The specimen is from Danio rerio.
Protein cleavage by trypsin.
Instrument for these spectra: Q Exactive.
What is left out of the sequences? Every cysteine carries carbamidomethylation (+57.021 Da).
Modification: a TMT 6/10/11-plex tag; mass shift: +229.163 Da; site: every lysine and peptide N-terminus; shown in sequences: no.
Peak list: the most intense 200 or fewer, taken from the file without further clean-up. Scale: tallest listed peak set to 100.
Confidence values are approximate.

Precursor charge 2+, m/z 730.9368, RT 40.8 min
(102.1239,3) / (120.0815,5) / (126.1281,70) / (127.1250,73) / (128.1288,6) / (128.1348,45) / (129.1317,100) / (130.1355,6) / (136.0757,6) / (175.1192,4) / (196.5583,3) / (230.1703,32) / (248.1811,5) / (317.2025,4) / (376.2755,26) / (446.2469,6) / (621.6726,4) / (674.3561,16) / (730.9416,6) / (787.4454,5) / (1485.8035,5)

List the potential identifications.
SEIDLANIK
Match confidence: 0.99

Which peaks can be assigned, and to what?
376.28 is y1 | 317.20 is b1 | 446.25 is b2 | 674.36 is b4 | 787.45 is b5 | 730.94 is precursor 2+ | 230.17 is intact tag | 126.13 is tag reporter | 127.13 is tag reporter | 128.13 is tag reporter | 128.13 is tag reporter | 129.13 is tag reporter | 130.14 is tag reporter

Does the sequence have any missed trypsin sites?
It has none.